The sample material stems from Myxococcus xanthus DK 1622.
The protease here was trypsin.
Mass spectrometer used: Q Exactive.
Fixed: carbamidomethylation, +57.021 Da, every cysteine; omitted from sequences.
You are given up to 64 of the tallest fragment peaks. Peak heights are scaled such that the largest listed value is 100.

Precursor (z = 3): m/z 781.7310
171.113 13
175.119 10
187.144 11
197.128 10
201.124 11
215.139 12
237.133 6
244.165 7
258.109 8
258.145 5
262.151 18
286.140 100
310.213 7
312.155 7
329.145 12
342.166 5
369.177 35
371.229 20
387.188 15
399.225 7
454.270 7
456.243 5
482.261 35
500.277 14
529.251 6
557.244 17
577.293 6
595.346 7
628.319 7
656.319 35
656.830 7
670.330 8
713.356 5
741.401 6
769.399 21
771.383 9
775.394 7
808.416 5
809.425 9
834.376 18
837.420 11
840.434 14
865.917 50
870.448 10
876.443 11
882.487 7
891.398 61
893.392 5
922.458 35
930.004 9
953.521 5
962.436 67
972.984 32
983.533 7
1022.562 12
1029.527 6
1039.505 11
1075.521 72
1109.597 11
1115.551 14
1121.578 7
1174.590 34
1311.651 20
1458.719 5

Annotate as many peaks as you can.
b3 = 286.140, y10 = 1075.521, y9 = 962.436, y8 = 891.398, y17 2+ = 865.917, y18 2+ = 922.458, b5-H2O = 482.261, y11 = 1174.590, y19 2+ = 972.984, y12 = 1311.651, a4 = 371.229, y2 = 262.151, y7 = 834.376, internal GDLT = 387.188, y22 2+ = 1115.551, b2 = 171.113, internal LT = 215.139, internal LT-CO = 187.144, y1 = 175.119, internal LT-H2O = 197.128, b6-H2O = 595.346, b4 = 399.225, y20 2+ = 1029.527, y5 = 577.293, internal HV = 237.133, y13 = 1458.719, a3 = 258.145

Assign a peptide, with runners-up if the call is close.
IGDLTIGGSAFHVIAGPCSVESR - 99%
Likely interfering peptide: RGAETPTPLVSPKPADLAGLIYTSGTTGQPK (4+, m/z 781.67): y2 = 244.165, b7 = 713.356, y8 = 775.394, y9 = 876.443, b10 = 1022.562, y10 = 1039.505, b11 = 1109.597